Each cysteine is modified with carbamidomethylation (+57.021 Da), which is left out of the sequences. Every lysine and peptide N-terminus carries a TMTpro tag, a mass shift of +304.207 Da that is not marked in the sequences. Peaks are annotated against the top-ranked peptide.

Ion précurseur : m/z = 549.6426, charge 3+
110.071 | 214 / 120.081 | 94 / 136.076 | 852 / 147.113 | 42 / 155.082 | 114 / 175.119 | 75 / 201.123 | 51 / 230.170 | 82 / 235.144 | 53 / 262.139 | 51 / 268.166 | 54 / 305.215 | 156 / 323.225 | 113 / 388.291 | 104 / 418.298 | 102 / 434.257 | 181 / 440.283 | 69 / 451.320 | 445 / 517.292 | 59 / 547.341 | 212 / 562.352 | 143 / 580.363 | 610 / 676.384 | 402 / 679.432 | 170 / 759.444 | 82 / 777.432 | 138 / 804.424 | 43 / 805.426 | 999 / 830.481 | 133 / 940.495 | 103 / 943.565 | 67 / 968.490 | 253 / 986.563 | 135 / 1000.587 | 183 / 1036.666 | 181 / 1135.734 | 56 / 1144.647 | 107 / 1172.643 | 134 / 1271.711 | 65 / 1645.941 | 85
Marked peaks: y1 +K (451.32), y2 +E (580.36), y3 +V (679.43), b1 +E (434.26), b2 +L (547.34), b3 +E (676.38), b4 +E (805.43), b5 +Y (968.49), y2-H2O (562.35), a4 (777.43), a5 (940.50), immonium Y (136.08), intact tag (305.22)
Call: ELEEYVEK
Match confidence: 99%
Modified residues: only the fixed ones | Elemental formula: C62[13C]14H121N11[15N]4O24 | Calculated monoisotopic mass: 1645.9060 Da | Precursor error: -0.0 ppm | Share of listed intensity explained: 65% | Cleavages seen: 7 of 7 | Species: Rattus norvegicus | Neutral mass: 1645.906 Da

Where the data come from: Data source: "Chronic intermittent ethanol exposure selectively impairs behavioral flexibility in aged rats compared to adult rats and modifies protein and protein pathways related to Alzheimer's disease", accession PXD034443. Species: Rattus norvegicus. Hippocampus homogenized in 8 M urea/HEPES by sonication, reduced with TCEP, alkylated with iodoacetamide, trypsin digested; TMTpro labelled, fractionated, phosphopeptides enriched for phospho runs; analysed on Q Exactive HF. Sample details: material: hippocampus; time: young adult (8 weeks old at start); tmt mix: ethanol gavage and water gavage rats; fraction: 13. Proteins were proteolysed with trypsin. Data were collected on Q Exactive HF.